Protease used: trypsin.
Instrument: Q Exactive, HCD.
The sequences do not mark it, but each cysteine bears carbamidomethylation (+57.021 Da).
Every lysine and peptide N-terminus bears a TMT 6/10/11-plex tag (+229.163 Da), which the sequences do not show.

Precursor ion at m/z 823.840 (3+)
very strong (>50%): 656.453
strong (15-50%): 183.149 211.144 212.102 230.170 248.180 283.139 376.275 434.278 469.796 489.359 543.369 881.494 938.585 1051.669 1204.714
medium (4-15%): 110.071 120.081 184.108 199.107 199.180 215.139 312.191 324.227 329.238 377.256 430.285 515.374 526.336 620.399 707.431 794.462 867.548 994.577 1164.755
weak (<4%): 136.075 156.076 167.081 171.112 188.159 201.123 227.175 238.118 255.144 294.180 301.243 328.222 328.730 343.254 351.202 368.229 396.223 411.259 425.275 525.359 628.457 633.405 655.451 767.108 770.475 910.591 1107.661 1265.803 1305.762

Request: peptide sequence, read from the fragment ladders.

With m/z 823.840 and charge 3+, the precursor has a neutral mass of 2468.498 Da.

y ladder from the C-terminus, baseline water + proton = 19.018:
y1 376.275: +357.257 = K(+229.16)
y2 489.359: +113.084 = L/I
y3 620.399: +131.040 = M
y4 707.431: +87.032 = S
y5 794.462: +87.031 = S
y6 881.494: +87.032 = S
y7 994.577: +113.083 = L/I
y8 1107.661: +113.084 = L/I
y9 1204.714: +97.053 = P
y10 1305.762: +101.048 = T
What is left from the last y ion to MH+: 1163.74 = an unread stretch

b ions, from the N-terminus, starting at a proton (1.007):
b1 329.238: +328.231 = V with the terminal +229.16
b2 430.285: +101.047 = T
b3 543.369: +113.084 = L/I
b4 656.453: +113.084 = L/I
b6 867.548: +211.095 = possibly N + P
b7 938.585: +71.037 = A
b8 1051.669: +113.084 = L/I
b9 1164.755: +113.086 = L/I
b10 1265.803: +101.048 = T

Combined: VTLL[211.095]ALLTPLLSSSMLK. These steps give only the mass of each gap. L stands for leucine or isoleucine, which have the same mass.

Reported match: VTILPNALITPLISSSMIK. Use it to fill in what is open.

The gap of 211.095 is PN, calculated 211.096.
Total: 2468.506 Da calculated, 2468.498 Da from the precursor.

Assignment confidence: confident, 99%
Peak annotations: 171.112 -> internal-TP-28; 183.149 -> internal-LP-28; 184.108 -> internal-PN-28; 199.107 -> internal-TP; 199.180 -> internal-IL-28; 201.123 -> internal-IS; 211.144 -> internal-LP; 212.102 -> internal-PN; 215.139 -> internal-TI; 227.175 -> internal-IL; 230.170 -> cleaved tag; 283.139 -> internal-PNA; 294.180 -> internal-ITP-18; 301.243 -> a1; 312.191 -> internal-ITP; 324.227 -> internal-ILP; 328.222 -> internal-TIL; 329.238 -> b1; 376.275 -> y1; 396.223 -> internal-LPNA; 411.259 -> internal-PLIS; 425.275 -> internal-TILP; 430.285 -> b2; 489.359 -> y2; 515.374 -> a3; 525.359 -> b3-18; 543.369 -> b3; 620.399 -> y3; 628.457 -> a4; 656.453 -> b4; 707.431 -> y4; 794.462 -> y5; 867.548 -> b6; 881.494 -> y6; 910.591 -> a7; 938.585 -> b7; 994.577 -> y7; 1051.669 -> b8; 1107.661 -> y8; 1164.755 -> b9; 1204.714 -> y9; 1265.803 -> b10; 1305.762 -> y10